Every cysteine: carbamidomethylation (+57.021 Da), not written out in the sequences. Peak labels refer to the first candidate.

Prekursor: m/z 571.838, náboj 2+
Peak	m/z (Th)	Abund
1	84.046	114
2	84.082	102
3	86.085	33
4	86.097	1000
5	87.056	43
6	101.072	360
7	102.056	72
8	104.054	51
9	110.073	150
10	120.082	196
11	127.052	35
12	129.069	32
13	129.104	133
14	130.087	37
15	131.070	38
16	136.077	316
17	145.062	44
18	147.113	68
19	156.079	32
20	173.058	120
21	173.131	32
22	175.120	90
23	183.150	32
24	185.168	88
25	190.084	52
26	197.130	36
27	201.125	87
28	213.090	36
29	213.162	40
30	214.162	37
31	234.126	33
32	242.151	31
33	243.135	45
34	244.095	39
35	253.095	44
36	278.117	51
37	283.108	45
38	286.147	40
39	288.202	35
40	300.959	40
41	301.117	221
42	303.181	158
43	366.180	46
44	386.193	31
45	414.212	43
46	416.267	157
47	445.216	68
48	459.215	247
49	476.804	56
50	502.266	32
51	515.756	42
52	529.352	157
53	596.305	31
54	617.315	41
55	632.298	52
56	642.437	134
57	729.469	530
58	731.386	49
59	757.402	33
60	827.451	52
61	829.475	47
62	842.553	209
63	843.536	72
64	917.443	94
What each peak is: 175.120 is y1; 303.181 is y3; 416.267 is y4; 529.352 is y5; 642.437 is y6; 729.469 is y7; 842.553 is y8; 173.058 is b2; 301.117 is b3; 476.804 is y9-18^2+; 283.108 is b3-18; 596.305 is b6-18; 145.062 is a2; 129.069 is internal-GA; 173.131 is internal-LS-28; 201.125 is internal-LS; 242.151 is internal-QL; 244.095 is internal-DQ; 84.046 is immonium Q-17; 86.097 is immonium L/I; 101.072 is immonium Q
Interpretation: GDQLSLLLGAR [99%]
Elemental formula: C49H87N15O16
Intensity explained: 56%
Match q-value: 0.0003
Observed mass: 1141.661 Da

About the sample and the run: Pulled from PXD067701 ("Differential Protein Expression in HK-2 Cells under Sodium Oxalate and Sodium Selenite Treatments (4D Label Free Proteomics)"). The sample material stems from Homo sapiens. Sample conditions: strain: HK-2; material: cells. Proteins were digested with trypsin. Acquisition details: instrument Q Exactive, fragmentation HCD.